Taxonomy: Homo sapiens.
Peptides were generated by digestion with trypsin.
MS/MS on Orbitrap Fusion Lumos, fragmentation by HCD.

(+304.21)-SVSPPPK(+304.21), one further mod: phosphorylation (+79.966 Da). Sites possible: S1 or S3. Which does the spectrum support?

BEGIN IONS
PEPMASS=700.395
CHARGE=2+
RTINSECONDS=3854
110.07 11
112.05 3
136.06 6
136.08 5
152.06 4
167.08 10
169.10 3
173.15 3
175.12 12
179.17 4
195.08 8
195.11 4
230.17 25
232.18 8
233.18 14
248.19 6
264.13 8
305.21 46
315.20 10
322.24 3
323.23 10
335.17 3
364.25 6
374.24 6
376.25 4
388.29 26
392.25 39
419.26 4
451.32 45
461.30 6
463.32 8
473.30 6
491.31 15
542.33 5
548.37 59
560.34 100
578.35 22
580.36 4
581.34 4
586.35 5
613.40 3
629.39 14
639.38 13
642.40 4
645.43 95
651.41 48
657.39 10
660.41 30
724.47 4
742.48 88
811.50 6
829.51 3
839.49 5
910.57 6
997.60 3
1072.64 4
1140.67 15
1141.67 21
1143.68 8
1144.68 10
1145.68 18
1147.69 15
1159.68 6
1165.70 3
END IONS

With the modification at S3, the peptide reads (+304.21)-SVS(+79.97)PPPK(+304.21). ion(s): b1 at 392.25 and b2 at 491.31 | fits: S3 | does not fit: S1.

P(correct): 99%
Fragment assignments: {"y1": 451.32, "y2": 548.37, "y3": 645.43, "y4": 742.48, "b1": 392.25, "b2": 491.31, "y4-H2O": 724.47, "y5-H3PO4": 811.50, "y6-H3PO4": 910.57, "b2-H2O": 473.30, "b3-H3PO4": 560.34, "b4-H3PO4": 657.39, "a1": 364.25, "a2": 463.32, "prec-H3PO4^2": 651.41, "internal PP": 195.11, "intact tag": 305.21}